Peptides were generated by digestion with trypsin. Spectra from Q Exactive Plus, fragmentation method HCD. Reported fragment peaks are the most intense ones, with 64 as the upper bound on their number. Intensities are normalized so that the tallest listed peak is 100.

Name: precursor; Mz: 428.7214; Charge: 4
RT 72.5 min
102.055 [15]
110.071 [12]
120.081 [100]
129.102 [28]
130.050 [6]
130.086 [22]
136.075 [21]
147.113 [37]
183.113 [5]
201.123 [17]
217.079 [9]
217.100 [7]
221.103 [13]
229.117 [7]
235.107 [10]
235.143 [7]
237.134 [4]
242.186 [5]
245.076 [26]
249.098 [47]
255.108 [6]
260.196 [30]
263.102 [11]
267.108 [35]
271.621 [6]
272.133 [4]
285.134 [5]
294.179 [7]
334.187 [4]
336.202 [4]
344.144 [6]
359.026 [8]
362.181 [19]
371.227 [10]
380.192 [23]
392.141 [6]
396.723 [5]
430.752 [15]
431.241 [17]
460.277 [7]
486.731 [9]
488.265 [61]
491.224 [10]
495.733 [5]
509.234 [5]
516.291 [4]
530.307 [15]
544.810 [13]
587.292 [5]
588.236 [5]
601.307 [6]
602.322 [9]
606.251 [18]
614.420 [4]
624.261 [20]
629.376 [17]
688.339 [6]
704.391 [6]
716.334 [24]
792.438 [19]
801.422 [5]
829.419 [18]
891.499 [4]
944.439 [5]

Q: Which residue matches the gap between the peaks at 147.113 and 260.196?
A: Gap 113.083: leucine or isoleucine (L/I), residue mass 113.084.

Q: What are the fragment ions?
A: 102.06 = a1; 110.07 = immonium H; 120.08 = immonium F; 129.10 = y1-H2O; 130.09 = y1-NH3; 147.11 = y1; 201.12 = DL-CO internal; 229.12 = DL internal; 242.19 = y2-H2O; 245.08 = ED internal; 249.10 = b2-H2O; 260.20 = y2; 267.11 = b2; 272.13 = DR internal; 344.14 = DLD internal; 362.18 = b3-H2O; 371.23 = y3-H2O; 380.19 = b3; 430.75 = y7++; 460.28 = y4; 488.27 = y8++; 491.22 = b4-H2O; 495.73 = b8-H2O++; 509.23 = b4; 544.81 = y9++; 602.32 = y10++; 606.25 = b5-H2O; 624.26 = b5; 704.39 = y6

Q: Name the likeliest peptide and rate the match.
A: EHLEDLDRPFAELK, probability 99%
Apparently also in the isolation window: FDEVYVVHFK, charge 3, m/z 428.22; its peaks: 263.10 = b2; 294.18 = y2; 392.14 = b3; 431.24 = y3; 530.31 = y4; 629.38 = y5; 792.44 = y6